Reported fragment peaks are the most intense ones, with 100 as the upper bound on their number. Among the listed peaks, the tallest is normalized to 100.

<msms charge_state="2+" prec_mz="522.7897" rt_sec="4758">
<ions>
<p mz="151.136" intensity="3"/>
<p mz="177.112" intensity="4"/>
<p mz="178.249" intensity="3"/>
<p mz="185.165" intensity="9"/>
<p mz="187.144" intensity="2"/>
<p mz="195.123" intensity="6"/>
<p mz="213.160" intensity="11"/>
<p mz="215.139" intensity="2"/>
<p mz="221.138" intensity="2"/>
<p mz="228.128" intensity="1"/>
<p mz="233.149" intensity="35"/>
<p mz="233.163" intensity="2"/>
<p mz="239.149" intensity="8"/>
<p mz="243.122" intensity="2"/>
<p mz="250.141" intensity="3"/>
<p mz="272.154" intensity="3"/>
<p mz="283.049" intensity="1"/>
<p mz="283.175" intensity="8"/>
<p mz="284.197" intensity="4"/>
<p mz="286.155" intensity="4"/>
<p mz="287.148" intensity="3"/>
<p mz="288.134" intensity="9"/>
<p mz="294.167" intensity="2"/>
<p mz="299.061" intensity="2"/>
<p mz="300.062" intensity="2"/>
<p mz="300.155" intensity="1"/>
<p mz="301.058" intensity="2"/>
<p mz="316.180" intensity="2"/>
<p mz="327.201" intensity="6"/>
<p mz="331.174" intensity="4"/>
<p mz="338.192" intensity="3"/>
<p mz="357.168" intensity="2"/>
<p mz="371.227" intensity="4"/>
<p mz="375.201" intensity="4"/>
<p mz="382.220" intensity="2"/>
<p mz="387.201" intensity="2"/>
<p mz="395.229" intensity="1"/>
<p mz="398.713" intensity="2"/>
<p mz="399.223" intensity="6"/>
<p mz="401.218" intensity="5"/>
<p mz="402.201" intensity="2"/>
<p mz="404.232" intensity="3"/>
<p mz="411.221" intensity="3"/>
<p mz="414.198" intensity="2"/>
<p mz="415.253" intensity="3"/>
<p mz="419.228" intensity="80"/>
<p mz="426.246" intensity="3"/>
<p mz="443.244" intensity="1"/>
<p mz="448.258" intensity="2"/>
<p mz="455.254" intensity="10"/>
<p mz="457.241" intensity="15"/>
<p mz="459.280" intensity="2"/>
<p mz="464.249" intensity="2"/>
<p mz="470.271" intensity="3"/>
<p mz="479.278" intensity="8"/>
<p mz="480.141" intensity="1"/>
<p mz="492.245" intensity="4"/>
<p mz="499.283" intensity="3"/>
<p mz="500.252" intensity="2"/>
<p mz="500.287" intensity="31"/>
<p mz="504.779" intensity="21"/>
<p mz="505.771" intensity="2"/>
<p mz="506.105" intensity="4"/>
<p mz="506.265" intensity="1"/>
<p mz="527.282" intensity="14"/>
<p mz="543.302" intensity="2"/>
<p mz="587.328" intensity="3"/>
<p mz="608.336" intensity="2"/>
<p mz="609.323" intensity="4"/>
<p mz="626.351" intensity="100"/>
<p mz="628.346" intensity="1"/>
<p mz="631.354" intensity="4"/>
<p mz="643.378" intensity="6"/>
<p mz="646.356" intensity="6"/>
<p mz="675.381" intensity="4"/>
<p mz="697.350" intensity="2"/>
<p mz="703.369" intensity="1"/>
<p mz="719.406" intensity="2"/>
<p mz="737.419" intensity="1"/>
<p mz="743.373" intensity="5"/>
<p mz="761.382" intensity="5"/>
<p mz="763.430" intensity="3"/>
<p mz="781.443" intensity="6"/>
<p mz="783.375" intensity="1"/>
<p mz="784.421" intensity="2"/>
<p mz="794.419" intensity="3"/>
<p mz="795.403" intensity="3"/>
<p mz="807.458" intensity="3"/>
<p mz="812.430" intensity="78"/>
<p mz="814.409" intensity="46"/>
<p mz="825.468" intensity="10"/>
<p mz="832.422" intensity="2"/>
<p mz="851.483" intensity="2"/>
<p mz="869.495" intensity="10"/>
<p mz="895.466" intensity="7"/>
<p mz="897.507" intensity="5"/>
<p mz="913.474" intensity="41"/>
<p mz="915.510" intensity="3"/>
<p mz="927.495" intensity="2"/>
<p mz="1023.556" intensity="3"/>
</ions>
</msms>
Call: VLADQVWTL
Probability correct: 99%
Runners-up: none found
Error: -0.3 ppm
Bond coverage: 7 of 8
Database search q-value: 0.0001
Protein match: N-glycosylase/DNA lyase (OGG1, O15527)
Residues: 58-66
Protein's organism: Homo sapiens
Observed mass: 1043.565 Da
Fragment annotation: b6+ at 626.351, y3+ at 419.228, b7+ at 812.430, y7-H2O+ at 814.409, b8+ at 913.474, y2+ at 233.149, y4-H2O+ at 500.287, b5+ at 527.282, b2+ at 213.160, internal-WT at 288.134, a2+ at 185.165, b8-H2O+ at 895.466, b4+ at 399.223, y5+ at 646.356, y6+ at 761.382, y3-H2O+ at 401.218, y6-H2O+ at 743.373, b3+ at 284.197, internal-VW at 286.155, b6-NH3+ at 609.323, a4+ at 371.227, b7-NH3+ at 795.403, b7-H2O+ at 794.419, internal-VWT at 387.201, y7+ at 832.422, y2-H2O+ at 215.139, b6-H2O+ at 608.336, internal-ADQV at 414.198, y8-H2O+ at 927.495, y5-H2O+ at 628.346, internal-LAD at 300.155

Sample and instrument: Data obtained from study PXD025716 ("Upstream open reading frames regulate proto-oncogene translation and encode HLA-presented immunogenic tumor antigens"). The sample is from Homo sapiens. Experimental condition: material: CD34-enriched hematopoietic progenitor cells from mobilized blood; clinical group: benign (no hematological malignancy); extract: HLA class I peptides (W6/32 immunoaffinity); method: nano-LC-MS/MS, Orbitrap Fusion Lumos, CID, positive. Take into account that no protease digestion was applied to these peptides. The fragmentation method was CID.